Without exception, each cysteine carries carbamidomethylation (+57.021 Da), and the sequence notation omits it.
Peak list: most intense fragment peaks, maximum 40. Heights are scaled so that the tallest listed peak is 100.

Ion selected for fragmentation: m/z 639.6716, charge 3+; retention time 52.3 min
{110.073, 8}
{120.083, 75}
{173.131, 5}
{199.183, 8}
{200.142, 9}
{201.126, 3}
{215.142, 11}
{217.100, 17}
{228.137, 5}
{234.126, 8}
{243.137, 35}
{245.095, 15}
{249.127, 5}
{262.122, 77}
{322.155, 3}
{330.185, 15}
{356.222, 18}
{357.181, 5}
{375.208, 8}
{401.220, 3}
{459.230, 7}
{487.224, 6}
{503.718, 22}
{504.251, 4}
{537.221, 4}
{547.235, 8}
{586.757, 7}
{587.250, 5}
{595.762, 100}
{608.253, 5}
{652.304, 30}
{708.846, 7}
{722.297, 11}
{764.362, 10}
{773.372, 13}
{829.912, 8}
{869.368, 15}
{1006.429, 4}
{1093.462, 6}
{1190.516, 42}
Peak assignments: 249.127 -> a2, 110.073 -> Imm-H, 120.083 -> Imm-F
Rank 1: FENAGEIHIEPLGLYSK
Chance of being right: 0.60
Next best: other (confidence 0.40)
Measured neutral mass: 1915.993 Da

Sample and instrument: Sample details: material: bacterial cells; medium: meat simulation medium; time: exponential growth phase. The peptides come from proteins digested with trypsin. Acquisition: HCD on Q Exactive HF-X.